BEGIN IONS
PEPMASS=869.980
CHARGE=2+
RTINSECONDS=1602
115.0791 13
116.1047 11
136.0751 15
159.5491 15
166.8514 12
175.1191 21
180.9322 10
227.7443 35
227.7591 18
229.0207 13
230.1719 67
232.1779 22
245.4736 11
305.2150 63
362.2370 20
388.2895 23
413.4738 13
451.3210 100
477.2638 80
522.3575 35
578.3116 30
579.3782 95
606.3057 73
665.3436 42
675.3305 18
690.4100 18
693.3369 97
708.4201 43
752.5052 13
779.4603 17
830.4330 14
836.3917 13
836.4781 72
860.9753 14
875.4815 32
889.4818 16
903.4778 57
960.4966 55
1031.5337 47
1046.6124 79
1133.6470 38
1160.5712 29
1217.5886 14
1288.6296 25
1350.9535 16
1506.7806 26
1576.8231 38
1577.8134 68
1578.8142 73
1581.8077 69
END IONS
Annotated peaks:
451.3210	y1
522.3575	y2
579.3782	y3
708.4201	y4
779.4603	y5
836.4781	y6
1046.6124	y8
1133.6470	y9
362.2370	b1
477.2638	b2
606.3057	b3
693.3369	b4
903.4778	b6
960.4966	b7
1031.5337	b8
1160.5712	b9
1217.5886	b10
1288.6296	b11
690.4100	y4-H2O
675.3305	b4-H2O
578.3116	a3
665.3436	a4
875.4815	a6
860.9753	precursor-H2O^2
305.2150	whole tag
Possible peptides:
1. (tmtpro)-GDESPLGAEGAK(tmtpro): 99%
Formula: C62[13C]14H125N15[15N]4O26; Monoisotopic mass: 1737.9394 Da; Share of listed intensity explained: 65%; Bonds covered: 10 of 11; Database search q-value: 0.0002; Protein's organism: Homo sapiens

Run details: organism=Homo sapiens. Sample conditions: material: cells. The peptides come from proteins digested with trypsin. The technique used to fragment the peptides was HCD.